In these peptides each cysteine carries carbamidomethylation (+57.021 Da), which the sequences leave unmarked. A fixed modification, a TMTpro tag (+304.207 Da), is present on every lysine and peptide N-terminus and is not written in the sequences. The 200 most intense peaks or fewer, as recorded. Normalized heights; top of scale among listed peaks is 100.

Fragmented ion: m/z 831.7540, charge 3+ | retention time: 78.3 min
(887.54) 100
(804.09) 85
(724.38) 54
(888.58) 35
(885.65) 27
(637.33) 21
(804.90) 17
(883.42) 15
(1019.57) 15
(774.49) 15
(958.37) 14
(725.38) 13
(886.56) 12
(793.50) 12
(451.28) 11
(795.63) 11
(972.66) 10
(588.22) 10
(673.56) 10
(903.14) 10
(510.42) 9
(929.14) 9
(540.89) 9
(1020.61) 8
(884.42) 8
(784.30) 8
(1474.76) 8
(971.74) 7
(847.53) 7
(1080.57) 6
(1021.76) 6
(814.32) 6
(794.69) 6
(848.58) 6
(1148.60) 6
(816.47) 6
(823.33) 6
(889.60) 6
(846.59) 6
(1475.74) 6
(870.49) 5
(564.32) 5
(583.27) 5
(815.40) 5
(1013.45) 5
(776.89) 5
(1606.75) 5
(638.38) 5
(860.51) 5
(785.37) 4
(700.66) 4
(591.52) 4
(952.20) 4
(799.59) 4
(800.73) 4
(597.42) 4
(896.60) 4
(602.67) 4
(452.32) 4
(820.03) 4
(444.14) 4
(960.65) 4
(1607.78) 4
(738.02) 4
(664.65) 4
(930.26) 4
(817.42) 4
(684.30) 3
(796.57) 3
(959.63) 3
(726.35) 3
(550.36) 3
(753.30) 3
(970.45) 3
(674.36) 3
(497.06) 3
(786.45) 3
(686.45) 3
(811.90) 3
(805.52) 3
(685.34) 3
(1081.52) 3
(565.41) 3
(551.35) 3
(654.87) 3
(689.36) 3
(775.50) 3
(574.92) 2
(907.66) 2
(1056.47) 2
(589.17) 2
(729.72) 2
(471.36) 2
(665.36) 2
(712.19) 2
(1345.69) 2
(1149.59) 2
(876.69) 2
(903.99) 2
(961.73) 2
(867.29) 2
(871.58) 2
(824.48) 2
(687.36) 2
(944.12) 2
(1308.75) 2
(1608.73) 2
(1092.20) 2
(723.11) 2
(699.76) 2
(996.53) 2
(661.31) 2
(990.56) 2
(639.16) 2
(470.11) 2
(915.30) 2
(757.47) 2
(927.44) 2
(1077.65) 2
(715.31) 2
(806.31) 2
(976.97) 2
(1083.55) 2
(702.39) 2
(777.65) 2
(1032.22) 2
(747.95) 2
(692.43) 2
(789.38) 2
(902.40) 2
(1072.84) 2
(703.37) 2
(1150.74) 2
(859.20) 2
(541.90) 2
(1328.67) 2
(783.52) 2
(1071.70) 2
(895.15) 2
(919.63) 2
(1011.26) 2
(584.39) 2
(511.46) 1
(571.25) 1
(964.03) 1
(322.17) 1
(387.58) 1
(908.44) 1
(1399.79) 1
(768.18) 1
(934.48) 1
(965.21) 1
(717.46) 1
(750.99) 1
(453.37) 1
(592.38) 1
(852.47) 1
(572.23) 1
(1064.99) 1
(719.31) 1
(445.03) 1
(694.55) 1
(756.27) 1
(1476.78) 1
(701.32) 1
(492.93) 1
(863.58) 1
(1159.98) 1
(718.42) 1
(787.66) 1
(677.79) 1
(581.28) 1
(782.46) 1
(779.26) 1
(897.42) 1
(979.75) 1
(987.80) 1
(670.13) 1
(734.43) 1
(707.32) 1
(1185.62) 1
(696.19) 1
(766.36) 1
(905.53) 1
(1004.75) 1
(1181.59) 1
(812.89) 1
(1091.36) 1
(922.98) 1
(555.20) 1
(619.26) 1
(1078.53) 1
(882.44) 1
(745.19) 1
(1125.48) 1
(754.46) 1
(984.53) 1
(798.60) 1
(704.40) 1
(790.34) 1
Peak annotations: y5 637.33, y6 +S 724.38, y9 +PVV 1019.57, y9²⁺ 510.42, y10 +E 1148.60, y10²⁺ 574.92, y11²⁺ +C 654.87, y14 +PSN 1606.75, y14²⁺ 804.09, y15²⁺ +L 860.51, b3 +GSD 564.32, b5 +PL 774.49, b6 +L 887.54, b10 1345.69, b10²⁺ 673.56, b11 +E 1474.76, b14²⁺ +PVV 885.65, b15²⁺ +S 929.14, y5 iso1 638.38, y6 iso1 725.38, b5 iso1 775.50, b6 iso1 888.58, y9 iso1 1020.61, y10 iso1 1149.59, b11 iso1 1475.74, y14 iso1 1607.78
Rank 1: GSDPLLPSNCEPVVSPSMFR
Match confidence: 0.99
Modifications: only the fixed ones
Formula: C102[13C]7H174N26[15N]2O34S2
Bond coverage: 8 of 19
Stretches of unproven order: G1-D3, P4-L5, P7-N9, P12-V14, P16-R20

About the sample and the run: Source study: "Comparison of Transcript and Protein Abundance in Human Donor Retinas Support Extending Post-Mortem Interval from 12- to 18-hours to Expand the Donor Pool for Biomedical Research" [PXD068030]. The analysed material came from Homo sapiens. Experimental condition: material: retina (macular punch inferior to fovea); mixed in multiplex: post-mortem interval 12 h and 18 h, 7 donors; fraction: high pH fraction 24% acetonitrile. Digestion enzyme: trypsin. Instrument: Orbitrap Eclipse (fragmentation by CID). Fragments were measured at unit resolution, so match them within 0.5 m/z.